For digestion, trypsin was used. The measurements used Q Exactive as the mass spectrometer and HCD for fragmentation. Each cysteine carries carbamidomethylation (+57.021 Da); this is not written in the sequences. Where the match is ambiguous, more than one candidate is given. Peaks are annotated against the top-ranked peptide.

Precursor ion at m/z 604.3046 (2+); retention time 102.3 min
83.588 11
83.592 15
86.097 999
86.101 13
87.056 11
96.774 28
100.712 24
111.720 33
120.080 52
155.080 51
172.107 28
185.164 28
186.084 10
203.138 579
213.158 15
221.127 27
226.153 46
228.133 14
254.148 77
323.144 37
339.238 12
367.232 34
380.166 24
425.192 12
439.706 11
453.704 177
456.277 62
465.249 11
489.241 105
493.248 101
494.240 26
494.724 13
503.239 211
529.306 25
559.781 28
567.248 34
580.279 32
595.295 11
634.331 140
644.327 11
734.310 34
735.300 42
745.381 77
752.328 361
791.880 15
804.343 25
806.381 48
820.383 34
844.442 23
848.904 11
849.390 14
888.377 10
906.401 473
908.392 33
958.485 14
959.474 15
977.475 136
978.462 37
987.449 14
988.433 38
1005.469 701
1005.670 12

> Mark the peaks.
y2 at 203.138 | y5 at 456.277 | b2 at 186.084 | b3 at 323.144 | b4 at 380.166 | b5 at 493.248 | b6 at 580.279 | b8 at 752.328 | b9++ at 425.192 | b10 at 906.401 | b10++ at 453.704 | b11 at 1005.469 | b11++ at 503.239 | b12++ at 559.781 | b8-H2O at 734.310 | b8-NH3 at 735.300 | b11-H2O at 987.449 | b11-NH3 at 988.433 | b11-NH3++ at 494.724 | a11 at 977.475 | prec-H2O++ at 595.295 | internal PG at 155.080 | internal VI-CO at 185.164 | internal VI at 213.158 | internal PGV at 254.148 | internal PGVI at 367.232 | Imm-L/I at 86.097 | Imm-N at 87.056

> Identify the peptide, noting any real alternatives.
ANHGISGDPGVIA, 0.99

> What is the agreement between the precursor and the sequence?
The expected m/z is 604.3069, making the error -3.8 ppm.

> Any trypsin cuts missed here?
None were missed.